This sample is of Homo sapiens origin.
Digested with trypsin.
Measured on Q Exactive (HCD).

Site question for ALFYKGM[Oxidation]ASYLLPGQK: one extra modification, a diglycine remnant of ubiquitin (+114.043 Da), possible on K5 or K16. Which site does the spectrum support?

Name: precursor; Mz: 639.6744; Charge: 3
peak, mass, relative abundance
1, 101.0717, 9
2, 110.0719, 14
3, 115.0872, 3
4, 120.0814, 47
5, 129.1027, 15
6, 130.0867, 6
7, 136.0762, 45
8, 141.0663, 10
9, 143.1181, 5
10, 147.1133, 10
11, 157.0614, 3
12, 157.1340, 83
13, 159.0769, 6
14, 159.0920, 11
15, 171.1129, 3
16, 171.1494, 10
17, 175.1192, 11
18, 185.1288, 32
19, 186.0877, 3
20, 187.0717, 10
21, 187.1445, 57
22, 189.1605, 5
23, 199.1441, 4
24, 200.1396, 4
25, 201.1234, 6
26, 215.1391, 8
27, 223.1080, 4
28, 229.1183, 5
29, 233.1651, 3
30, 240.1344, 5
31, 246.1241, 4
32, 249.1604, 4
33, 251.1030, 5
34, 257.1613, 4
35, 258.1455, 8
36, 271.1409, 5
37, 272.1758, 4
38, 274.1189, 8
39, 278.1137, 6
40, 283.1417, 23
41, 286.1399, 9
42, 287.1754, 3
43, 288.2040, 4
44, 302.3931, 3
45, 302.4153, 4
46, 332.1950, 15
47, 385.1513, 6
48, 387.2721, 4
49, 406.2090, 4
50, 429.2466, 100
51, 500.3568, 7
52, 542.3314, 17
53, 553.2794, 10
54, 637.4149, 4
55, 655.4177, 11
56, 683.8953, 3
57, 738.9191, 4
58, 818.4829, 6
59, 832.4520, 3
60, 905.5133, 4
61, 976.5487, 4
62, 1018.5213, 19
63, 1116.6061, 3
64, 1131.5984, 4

There is a fit between y4 at 429.2466, y5 at 542.3314 and y6 at 655.4177 and K5, and none between y4 at 429.2466, y5 at 542.3314 and y6 at 655.4177 and K16. The modification is on K5: ALFYK[GG]GM[Oxidation]ASYLLPGQK.

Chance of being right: 90%
Assignments:
Imm-Q	101.0717
Imm-F	120.0814
y1-H2O	129.1027
y1-NH3	130.0867
Imm-Y	136.0762
int(AS-H2O)	141.0663
y1	147.1133
a2	157.1340
int(AS)	159.0769
b2	185.1288
int(GQ)	186.0877
int(SY-CO)	223.1080
int(SY)	251.1030
y2-H2O	257.1613
y2-NH3	258.1455
int(PGQ)	283.1417
b3	332.1950
int(YK[GG])	406.2090
y4	429.2466
y5	542.3314
int(FYK[GG])	553.2794
y6	655.4177
y7	818.4829
y8	905.5133
y9	976.5487
y11-CH4SO	1116.6061